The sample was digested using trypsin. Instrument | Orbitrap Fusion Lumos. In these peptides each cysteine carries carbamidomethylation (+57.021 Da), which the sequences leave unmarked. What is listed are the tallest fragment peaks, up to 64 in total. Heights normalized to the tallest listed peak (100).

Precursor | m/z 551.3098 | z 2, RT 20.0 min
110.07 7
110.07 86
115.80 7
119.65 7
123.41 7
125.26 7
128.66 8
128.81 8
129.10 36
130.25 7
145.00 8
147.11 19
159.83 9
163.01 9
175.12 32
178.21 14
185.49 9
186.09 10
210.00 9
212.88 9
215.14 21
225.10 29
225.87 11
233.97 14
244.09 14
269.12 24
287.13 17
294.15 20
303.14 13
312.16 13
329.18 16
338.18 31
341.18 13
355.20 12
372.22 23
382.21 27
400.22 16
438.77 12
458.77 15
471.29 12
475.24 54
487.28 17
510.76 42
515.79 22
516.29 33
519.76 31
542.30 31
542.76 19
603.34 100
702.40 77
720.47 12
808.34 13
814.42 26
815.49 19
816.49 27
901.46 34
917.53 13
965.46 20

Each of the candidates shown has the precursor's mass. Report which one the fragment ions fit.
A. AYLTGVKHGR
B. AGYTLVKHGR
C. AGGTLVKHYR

Chosen: C (AGGTLVKHYR). For the b and y ions, the match counts are 2 for A, 3 for B and 12 for C.

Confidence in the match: 99%
Interpreted peaks: immonium H = 110.07, y1 = 175.12, b3 = 186.09, internal TL = 215.14, b4-H2O = 269.12, b4 = 287.13, internal GGTL = 329.18, y2 = 338.18, a5 = 372.22, b5-H2O = 382.21, b5 = 400.22, y7++ = 458.77, y3 = 475.24, y8++ = 487.28, y9++ = 515.79, precursor-H2O++ = 542.30, y4 = 603.34, y5 = 702.40, y6 = 815.49